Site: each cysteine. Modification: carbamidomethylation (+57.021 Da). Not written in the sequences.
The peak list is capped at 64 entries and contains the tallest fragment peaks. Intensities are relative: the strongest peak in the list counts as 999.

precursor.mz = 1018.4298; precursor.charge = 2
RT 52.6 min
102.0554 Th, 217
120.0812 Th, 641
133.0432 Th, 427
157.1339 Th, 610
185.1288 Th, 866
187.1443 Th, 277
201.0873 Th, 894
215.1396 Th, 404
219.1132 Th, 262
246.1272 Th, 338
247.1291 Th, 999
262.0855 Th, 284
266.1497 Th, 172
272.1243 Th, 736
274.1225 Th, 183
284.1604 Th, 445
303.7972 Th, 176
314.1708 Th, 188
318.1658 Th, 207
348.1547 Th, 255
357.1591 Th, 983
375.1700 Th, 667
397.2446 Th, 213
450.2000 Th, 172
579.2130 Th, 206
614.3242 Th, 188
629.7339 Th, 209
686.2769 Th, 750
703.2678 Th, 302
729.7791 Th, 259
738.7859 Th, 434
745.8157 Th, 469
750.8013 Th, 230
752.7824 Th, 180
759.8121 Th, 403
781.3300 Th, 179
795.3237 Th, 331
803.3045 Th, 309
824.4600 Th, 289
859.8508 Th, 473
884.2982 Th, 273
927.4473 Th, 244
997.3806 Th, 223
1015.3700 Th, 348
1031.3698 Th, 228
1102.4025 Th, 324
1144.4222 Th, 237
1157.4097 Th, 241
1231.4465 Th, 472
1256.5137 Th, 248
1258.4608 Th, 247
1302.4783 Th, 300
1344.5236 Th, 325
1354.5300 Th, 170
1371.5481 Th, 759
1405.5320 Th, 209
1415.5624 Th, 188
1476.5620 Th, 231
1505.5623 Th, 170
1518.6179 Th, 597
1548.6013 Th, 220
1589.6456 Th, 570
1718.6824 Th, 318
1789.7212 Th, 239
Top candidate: ITCISEGDHNEDFAEALD [firm, 99%]
Modifications: only the fixed ones
Chemical formula: C84H126N22O35S
Precursor mass error: -1.3 ppm
Cleavages seen: 9 of 17
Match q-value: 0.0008
Source protein: Gelsolin-like protein 1 (LOC116300248, A0A6P8IA26)
Position in protein: 349-366
Measured neutral mass: 2034.845 Da
Peptide ends: one end was not made by the enzyme
Stretches of unproven order: I1-T2, S5-E11, L17-D18
Ion assignments: 102.0554 is imm(E), 120.0812 is imm(F), 133.0432 is imm(C(cam)), 157.1339 is internal AL-CO, 185.1288 is internal AL, 187.1443 is a2, 201.0873 is internal AE, 215.1396 is b2, 219.1132 is internal FA, 246.1272 is internal CI-CO, 247.1291 is y2, 262.0855 is internal TC, 272.1243 is internal AEA, 274.1225 is internal CI, 314.1708 is internal EAL, 318.1658 is y3, 348.1547 is internal FAE, 357.1591 is b3-H2O, 375.1700 is b3, 686.2769 is b12(2+), 750.8013 is b13-H2O(2+), 759.8121 is b13(2+), 795.3237 is b14(2+), 859.8508 is b15(2+), 1256.5137 is b11, 1354.5300 is b12-NH3, 1371.5481 is b12, 1518.6179 is b13, 1548.6013 is y14, 1589.6456 is b14, 1718.6824 is b15, 1789.7212 is b16

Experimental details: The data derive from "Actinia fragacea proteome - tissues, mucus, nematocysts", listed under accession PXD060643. The biological source of the sample is Actinia fragacea. Proteolysis was carried out with trypsin. The mass spectrometer used was Q Exactive HF, with HCD as the fragmentation method.